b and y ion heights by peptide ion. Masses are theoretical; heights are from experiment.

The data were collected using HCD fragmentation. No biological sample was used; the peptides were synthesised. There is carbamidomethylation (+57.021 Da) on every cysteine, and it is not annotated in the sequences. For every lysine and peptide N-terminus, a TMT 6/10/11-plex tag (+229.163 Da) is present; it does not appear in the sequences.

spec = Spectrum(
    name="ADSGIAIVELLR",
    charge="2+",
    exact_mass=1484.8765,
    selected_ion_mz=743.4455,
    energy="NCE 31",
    Mz=[175.119,288.203,301.207,401.287,416.234,503.266,530.330,560.288,629.398,673.372,813.519,857.493,926.603,956.561,983.625,1070.657,1085.604,1185.684,1198.688,1311.772],
    y=[660,60,300,460,1000,120,50,90,60,180,100,200,20,80,60,210,130,50,40,20],
    label=["y1+","y2+","b1+","y3+","b2+","b3+","y4+","b4+","y5+","b5+","y7+","b7+","y8+","b8+","y9+","y10+","b9+","y11+","b10+","b11+"]
)

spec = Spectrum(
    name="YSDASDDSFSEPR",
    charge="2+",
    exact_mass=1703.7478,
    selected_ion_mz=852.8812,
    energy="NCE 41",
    Mz=[175.119,272.172,393.234,401.214,480.266,488.246,595.292,635.315,666.330,722.347,753.362,837.374,868.389,952.401,983.416,1039.433,1070.448,1110.470,1217.516,1225.497,1304.548,1312.529],
    y=[310,1000,170,20,70,30,400,30,130,360,60,160,130,20,210,20,100,120,20,10,10,30],
    label=["y1+","y2+","b1+","y3+","b2+","y4+","b3+","y5+","b4+","y6+","b5+","y7+","b6+","y8+","b7+","y9+","b8+","y10+","b9+","y11+","b10+","y12+"]
)

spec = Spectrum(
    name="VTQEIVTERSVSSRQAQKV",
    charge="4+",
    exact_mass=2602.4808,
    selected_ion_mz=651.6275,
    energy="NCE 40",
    Mz=[329.239,430.286,475.344,492.293,523.319,558.345,566.835,601.337,603.403,616.370,639.707,643.369,659.886,674.440,682.722,686.885,687.387,725.408,736.420,759.090,779.936,800.472,802.498,899.540,901.502,902.516,1023.579,1138.132],
    y=[265,122,224,224,61,306,102,184,143,82,367,204,286,204,82,61,1000,82,61,347,82,347,204,184,61,61,41,61],
    label=["b1+","b2+","y2+","y11+++","y7++","b3+","y8++","b14+++","y3+","y9++","y15+++","b9++","y10++","y4+","y16+++","b10++","b4+","y17+++","b11++","y18+++","b12++","b5+","y5+","b6+","b14++","y14++","y16++","y18++"]
)

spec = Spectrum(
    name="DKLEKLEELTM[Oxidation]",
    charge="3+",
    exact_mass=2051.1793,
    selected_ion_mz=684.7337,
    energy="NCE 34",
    Mz=[166.053,267.101,345.197,351.731,380.185,408.273,472.794,651.423,702.455,707.965,772.487,837.008,854.502,893.550,944.074,944.582],
    y=[949,718,436,180,51,103,282,256,51,180,385,1000,51,539,180,205],
    label=["y1+","y2+","b1+","b2++","y3+","b3++","b4++","b5++","b2+","b6++","b7++","b8++","y10++","b9++","b10++","b4+"]
)

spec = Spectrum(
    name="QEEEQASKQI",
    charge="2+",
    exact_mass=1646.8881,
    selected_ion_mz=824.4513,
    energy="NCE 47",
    Mz=[132.102,358.229,487.271,616.314,617.418,694.875,704.450,745.357,775.488,873.415,903.546,944.452,1031.484,1161.631],
    y=[10,1000,750,590,140,20,170,570,120,480,40,140,120,30],
    label=["y1+","b1+","b2+","b3+","y3+","b8++","y4+","b4+","y5+","b5+","y6+","b6+","b7+","y8+"]
)

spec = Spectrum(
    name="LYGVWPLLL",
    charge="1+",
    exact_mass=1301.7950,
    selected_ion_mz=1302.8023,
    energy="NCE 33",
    Mz=[245.186,343.254,455.323,506.318,563.339,641.402,662.407,848.487,945.540,1058.624],
    y=[60,470,100,250,690,50,1000,240,10,20],
    label=["y2+","b1+","y4+","b2+","b3+","y5+","b4+","b5+","b6+","b7+"]
)

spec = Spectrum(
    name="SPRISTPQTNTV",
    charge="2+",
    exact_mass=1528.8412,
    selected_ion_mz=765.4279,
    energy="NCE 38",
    Mz=[118.086,219.134,317.202,333.177,414.255,434.225,436.264,484.790,548.819,570.356,599.343,656.365,659.336,683.440,706.888,760.384,770.472,871.520,968.573,1096.631,1197.679,1213.654,1311.722],
    y=[40,360,360,30,50,30,140,60,580,80,460,1000,160,20,340,20,40,140,20,160,60,120,70],
    label=["y1+","y2+","b1+","y3+","b2+","y4+","b6++","b7++","b8++","b3+","b9++","b10++","y6+","b4+","b11++","y7+","b5+","b6+","b7+","b8+","b9+","y11+","b10+"]
)

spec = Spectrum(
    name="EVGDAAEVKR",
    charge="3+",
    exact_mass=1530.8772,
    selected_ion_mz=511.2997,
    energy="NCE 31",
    Mz=[175.119,266.692,316.226,359.213,380.748,416.266,451.785,458.281,509.298,537.809,587.343,630.330,631.445,679.390,701.367,772.404,831.525,901.446,1017.589,1074.610],
    y=[140,20,120,80,20,10,1000,40,20,60,200,650,10,260,150,110,20,140,20,20],
    label=["y1+","y2++","y3++","b1+","y4++","y5++","y6++","b2+","y7++","y8++","y9++","b4+","y3+","b9++","b5+","b6+","y5+","b7+","y7+","y8+"]
)

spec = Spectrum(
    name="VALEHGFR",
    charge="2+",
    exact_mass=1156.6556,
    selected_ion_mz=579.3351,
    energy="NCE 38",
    Mz=[175.119,322.187,329.239,379.209,390.234,400.276,418.745,492.279,513.360,516.268,642.402,645.310,758.394,779.461,829.432,836.483],
    y=[650,50,410,130,460,370,570,130,350,870,1000,80,130,140,470,110],
    label=["y1+","y2+","b1+","y3+","b5++","b2+","b6++","b7++","b3+","y4+","b4+","y5+","y6+","b5+","y7+","b6+"]
)

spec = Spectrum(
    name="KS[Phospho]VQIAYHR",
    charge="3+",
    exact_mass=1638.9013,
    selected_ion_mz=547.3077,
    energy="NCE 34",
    Mz=[175.119,294.218,312.178,377.717,394.214,427.251,475.241,491.280,546.278,583.341,587.428,659.362,664.873,733.402,787.421,886.489],
    y=[1000,320,60,420,10,100,70,360,220,200,40,210,170,140,240,190],
    label=["y1+","b1++","y2+","b2++","y6++","b3++","y3+","b4++","y4+","b6++","b1+","y5+","b7++","b8++","y6+","y7+"]
)

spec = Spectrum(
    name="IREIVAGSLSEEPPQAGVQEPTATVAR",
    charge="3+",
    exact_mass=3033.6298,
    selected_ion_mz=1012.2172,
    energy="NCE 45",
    Mz=[175.119,246.156,250.181,314.703,343.254,345.224,371.245,420.779,446.272,456.297,484.808,517.309,528.324,584.866,618.357,628.398,692.904,715.410,741.482,757.425,761.405,840.550,844.452,911.588,968.609,972.511,1055.641,1071.579,1128.601,1168.725,1199.638,1255.757,1327.696,1384.800,1424.749,1513.842,1521.802],
    y=[440,90,30,80,270,60,60,70,90,70,210,100,420,210,70,270,110,1000,90,70,30,110,210,70,120,300,290,100,410,50,400,60,80,160,210,90,100],
    label=["y1+","y2+","b2++","b3++","b1+","y3+","b4++","b5++","y4+","b6++","b7++","y5+","b8++","b9++","y6+","b3+","b11++","y7+","b4+","b12++","y15++","b5+","y8+","b6+","b7+","y9+","b8+","y10+","y11+","b9+","y12+","b10+","y13+","b11+","y14+","b12+","y15+"]
)